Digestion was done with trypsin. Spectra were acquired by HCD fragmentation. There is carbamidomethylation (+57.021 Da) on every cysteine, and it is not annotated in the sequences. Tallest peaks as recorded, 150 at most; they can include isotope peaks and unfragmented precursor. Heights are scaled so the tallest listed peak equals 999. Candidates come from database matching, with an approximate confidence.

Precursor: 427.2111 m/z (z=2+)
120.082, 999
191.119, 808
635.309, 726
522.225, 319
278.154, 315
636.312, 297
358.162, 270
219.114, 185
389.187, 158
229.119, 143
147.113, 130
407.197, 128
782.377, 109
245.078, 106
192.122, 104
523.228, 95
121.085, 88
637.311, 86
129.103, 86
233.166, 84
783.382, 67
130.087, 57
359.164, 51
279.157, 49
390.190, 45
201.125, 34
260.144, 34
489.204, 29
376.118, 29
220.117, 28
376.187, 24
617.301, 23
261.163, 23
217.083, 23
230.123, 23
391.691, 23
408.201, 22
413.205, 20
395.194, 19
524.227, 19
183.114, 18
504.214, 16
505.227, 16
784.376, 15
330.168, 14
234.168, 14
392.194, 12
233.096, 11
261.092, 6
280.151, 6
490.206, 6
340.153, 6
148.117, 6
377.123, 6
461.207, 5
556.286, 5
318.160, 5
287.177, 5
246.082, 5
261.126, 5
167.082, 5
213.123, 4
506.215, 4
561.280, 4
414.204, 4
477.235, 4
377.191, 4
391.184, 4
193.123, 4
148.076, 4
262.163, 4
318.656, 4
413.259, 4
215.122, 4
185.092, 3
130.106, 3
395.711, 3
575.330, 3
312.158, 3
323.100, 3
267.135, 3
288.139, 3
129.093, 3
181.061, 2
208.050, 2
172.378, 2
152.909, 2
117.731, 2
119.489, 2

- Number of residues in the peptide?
  7 residues in total.

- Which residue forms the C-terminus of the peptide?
  K = lysine.

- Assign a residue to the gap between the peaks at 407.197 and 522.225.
  Delta = 115.028; match: aspartate (D) (residue mass 115.027).

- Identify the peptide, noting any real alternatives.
  AFLDEMK
Certainty: almost certain, 99%
Alternative assignments: nothing close

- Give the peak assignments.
  147.11 y1 +K, 278.15 y2 +M, 407.20 y3 +E, 522.23 y4 +D, 635.31 y5 +L, 318.16 y5++, 782.38 y6 +F, 391.69 y6++, 219.11 b2 +AF, 129.10 y1-H2O, 130.09 y1-NH3, 260.14 y2-H2O, 261.13 y2-NH3, 389.19 y3-H2O, 504.21 y4-H2O, 617.30 y5-H2O, 191.12 a2, 201.13 internal-LD-CO, 217.08 internal-DE-CO, 229.12 internal-LD, 233.10 internal-EM-CO, 233.17 internal-FL-CO, 245.08 internal-DE, 261.09 internal-EM, 261.16 internal-FL, 340.15 internal-LDE-H2O, 358.16 internal-LDE, 376.12 internal-DEM, 376.19 internal-FLD, 489.20 internal-LDEM, 120.08 F immonium, 121.09 F immonium 13C, 130.11 y1-H2O 13C, 148.12 y1 13C, 192.12 a2 13C, 193.12 a2 13C2, 220.12 b2 13C, 230.12 internal-LD 13C, 234.17 internal-FL-CO 13C, 246.08 internal-DE 13C, 279.16 y2 13C, 359.16 internal-LDE 13C, 377.12 internal-DEM 13C, 377.19 internal-FLD 13C, 390.19 y3-H2O 13C, 392.19 y6++ 13C, 408.20 y3 13C, 490.21 internal-LDEM 13C, 523.23 y4 13C, 524.23 y4 13C2, 636.31 y5 13C, 637.31 y5 13C2, 783.38 y6 13C

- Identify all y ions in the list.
  y1, y2, y3, y4, y5 and y6.

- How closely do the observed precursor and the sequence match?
  Compared with the calculated m/z (427.2098), the error amounts to +2.9 ppm.

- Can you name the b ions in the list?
  b2.